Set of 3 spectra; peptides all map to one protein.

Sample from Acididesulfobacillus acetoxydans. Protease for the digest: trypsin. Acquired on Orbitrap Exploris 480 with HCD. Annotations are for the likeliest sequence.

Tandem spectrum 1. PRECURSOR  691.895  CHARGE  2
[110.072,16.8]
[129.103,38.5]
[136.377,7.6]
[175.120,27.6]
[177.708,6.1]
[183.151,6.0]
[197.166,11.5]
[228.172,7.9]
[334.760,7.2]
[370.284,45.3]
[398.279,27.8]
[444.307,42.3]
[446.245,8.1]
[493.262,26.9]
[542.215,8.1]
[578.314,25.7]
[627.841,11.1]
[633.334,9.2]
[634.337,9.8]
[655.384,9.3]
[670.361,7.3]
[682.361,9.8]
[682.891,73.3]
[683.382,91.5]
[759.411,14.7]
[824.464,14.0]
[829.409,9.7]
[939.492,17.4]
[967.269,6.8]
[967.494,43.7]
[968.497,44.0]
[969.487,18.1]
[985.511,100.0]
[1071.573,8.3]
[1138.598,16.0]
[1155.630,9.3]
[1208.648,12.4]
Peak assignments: {"y1": 175.12, "y3": 444.31, "y6": 759.41, "y8": 985.51, "y8^2": 493.26, "y10": 1155.63, "y10^2": 578.31, "y11^2": 627.84, "b2": 228.17, "b4": 398.28, "b8": 824.46, "b9": 939.49, "b11": 1208.65, "y5-H2O": 670.36, "y8-H2O": 967.49, "y8-NH3": 968.50, "y10-NH3": 1138.60, "a4": 370.28, "parent-H2O^2": 682.89, "parent-NH3^2": 683.38, "internal PEAED": 542.22}
Shortlist:
1. KVGIPEAEDRIR: 0.99

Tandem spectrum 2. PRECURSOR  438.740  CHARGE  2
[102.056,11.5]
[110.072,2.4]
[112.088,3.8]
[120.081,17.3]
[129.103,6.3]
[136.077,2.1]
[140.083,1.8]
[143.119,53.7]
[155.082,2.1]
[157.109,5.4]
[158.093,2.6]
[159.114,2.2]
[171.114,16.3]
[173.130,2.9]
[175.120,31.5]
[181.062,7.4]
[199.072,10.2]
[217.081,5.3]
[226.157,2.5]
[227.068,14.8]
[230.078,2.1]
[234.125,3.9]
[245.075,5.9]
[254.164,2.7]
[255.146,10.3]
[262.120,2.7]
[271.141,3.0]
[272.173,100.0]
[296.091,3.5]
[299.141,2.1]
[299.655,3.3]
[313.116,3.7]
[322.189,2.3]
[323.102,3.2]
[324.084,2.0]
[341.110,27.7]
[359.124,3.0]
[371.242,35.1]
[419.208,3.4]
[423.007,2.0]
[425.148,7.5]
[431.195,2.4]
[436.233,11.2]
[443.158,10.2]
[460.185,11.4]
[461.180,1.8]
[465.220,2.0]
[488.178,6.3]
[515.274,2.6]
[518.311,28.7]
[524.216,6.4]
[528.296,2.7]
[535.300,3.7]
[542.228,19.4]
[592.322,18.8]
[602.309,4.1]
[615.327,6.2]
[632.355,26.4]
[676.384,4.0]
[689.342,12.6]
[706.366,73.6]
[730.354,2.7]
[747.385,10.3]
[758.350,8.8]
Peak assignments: {"y1": 175.12, "y2": 322.19, "y3": 436.23, "y4": 535.30, "y5": 592.32, "y6": 706.37, "b2": 171.11, "y1-H2O": 157.11, "y1-NH3": 158.09, "y3-NH3": 419.21, "y6-NH3": 689.34, "a2": 143.12, "internal VNG": 271.14, "immonium R-NH3": 112.09, "immonium F": 120.08}
Shortlist:
1. AVNGVNFR: 0.99
Likely also present: EDNFVPR/2 at m/z 438.72, with y2 272.17, b3 359.12, y3 371.24, y4 518.31, y5 632.36, y6 747.39

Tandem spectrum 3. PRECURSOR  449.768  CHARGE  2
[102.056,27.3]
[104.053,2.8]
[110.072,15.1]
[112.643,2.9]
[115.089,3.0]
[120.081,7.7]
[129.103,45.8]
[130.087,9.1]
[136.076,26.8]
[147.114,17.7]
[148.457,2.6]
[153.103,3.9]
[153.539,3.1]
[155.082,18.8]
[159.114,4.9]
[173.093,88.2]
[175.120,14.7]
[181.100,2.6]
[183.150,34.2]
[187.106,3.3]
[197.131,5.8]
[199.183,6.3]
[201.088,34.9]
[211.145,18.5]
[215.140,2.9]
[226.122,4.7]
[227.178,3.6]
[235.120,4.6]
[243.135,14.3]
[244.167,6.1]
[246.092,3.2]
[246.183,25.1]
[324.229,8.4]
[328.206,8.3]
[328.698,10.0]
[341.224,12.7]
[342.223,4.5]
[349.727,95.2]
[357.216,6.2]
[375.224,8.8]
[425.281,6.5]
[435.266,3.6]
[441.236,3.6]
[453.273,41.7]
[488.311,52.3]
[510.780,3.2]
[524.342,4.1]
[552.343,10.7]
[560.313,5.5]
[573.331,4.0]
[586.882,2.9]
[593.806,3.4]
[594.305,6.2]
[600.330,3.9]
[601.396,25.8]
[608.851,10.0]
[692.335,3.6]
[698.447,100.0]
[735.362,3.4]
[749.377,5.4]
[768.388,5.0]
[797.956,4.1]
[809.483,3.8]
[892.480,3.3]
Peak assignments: {"y1": 147.11, "y2": 246.18, "y3": 375.22, "y4": 488.31, "y5": 601.40, "y6": 698.45, "y6^2": 349.73, "b2": 201.09, "y1-H2O": 129.10, "y1-NH3": 130.09, "y3-H2O": 357.22, "y7-H2O": 809.48, "a2": 173.09, "internal PI-CO": 183.15, "internal IL-CO": 199.18, "internal PI": 211.15, "internal LE-CO": 215.14, "internal IL": 227.18, "internal LE": 243.14, "internal PIL": 324.23, "internal EPIL": 453.27, "internal PILEV": 552.34, "immonium E": 102.06}
Shortlist:
1. AEPILEVK: 0.99

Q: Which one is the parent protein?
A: ABC transporter (DEACI_2836, A0A8S0VXQ4).

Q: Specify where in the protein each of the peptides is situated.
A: AEPILEVK (2-9), AVNGVNFR (24-31), KVGIPEAEDRIR (139-150).

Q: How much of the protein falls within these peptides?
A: Of the 323 residues in the protein, the peptides cover 28, or 9%.